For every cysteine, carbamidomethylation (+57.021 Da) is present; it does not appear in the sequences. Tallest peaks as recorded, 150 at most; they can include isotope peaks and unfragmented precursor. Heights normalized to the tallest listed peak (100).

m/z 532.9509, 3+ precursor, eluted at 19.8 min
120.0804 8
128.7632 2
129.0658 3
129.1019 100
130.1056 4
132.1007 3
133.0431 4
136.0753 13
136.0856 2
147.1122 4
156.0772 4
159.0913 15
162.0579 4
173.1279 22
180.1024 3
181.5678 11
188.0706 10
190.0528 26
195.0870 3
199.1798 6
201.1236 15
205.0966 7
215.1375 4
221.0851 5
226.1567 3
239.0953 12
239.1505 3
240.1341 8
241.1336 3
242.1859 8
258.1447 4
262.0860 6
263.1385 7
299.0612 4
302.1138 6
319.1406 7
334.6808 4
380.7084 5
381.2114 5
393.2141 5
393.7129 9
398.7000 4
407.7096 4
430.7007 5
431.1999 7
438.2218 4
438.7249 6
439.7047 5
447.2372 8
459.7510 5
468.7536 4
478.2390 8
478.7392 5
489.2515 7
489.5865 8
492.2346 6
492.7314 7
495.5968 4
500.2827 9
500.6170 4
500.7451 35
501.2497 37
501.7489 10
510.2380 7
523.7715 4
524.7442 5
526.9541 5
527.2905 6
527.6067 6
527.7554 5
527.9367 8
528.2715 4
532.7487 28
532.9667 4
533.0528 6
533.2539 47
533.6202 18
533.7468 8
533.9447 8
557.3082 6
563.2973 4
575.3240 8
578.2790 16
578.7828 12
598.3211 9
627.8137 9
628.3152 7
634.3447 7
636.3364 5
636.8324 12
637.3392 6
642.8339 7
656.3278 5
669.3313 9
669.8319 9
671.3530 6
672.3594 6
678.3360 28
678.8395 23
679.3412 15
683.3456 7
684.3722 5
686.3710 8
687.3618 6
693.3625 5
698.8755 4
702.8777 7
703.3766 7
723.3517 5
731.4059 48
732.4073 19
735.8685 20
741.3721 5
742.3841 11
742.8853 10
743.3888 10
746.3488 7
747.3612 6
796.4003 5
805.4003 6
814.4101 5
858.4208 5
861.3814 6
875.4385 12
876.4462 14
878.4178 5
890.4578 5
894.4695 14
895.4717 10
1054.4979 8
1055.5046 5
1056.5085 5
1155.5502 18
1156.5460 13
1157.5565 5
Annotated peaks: [(129.1019, "y1-H2O"), (130.1056, "y1-H2O iso1"), (133.0431, "Imm-C(cam)"), (136.0753, "Imm-Y"), (147.1122, "y1"), (242.1859, "b2"), (526.9541, "precursor-H2O(3+)"), (527.2905, "precursor-H2O(3+) iso1"), (527.7554, "y8(2+)"), (578.2790, "y9(2+)"), (578.7828, "y9(2+) iso1"), (627.8137, "y10(2+)"), (628.3152, "y10(2+) iso1"), (634.3447, "y5"), (669.3313, "y11-H2O(2+)"), (669.8319, "y11-H2O(2+) iso1"), (678.3360, "y11(2+)"), (678.8395, "y11(2+) iso1"), (679.3412, "y11(2+) iso2"), (731.4059, "y6"), (732.4073, "y6 iso1"), (742.3841, "y12(2+)"), (742.8853, "y12(2+) iso1"), (743.3888, "y12(2+) iso2"), (876.4462, "y7-H2O"), (894.4695, "y7"), (895.4717, "y7 iso1"), (1054.4979, "y8"), (1055.5046, "y8 iso1"), (1056.5085, "y8 iso2"), (1155.5502, "y9"), (1156.5460, "y9 iso1"), (1157.5565, "y9 iso2")]
Ranking:
- IKTVTCYPERTTK - very high
Mods: only the fixed ones
Calculated mass: 1595.8341 Da
Intensity explained: 37%
Bond coverage: 9 of 12
Protein: Sestrin-3 (SESN3, P58005)
Precursor neutral mass: 1595.831 Da
Cleavage: one end was not made by the enzyme
Order taken from the database: E9-T12

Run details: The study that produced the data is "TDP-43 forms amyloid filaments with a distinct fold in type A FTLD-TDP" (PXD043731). The sample material stems from Homo sapiens. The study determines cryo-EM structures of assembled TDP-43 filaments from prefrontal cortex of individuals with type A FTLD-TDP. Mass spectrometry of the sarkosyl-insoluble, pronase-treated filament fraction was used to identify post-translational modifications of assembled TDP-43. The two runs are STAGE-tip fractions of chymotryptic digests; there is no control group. The digestion used chymotrypsin. Spectra were recorded on Orbitrap Eclipse using HCD fragmentation.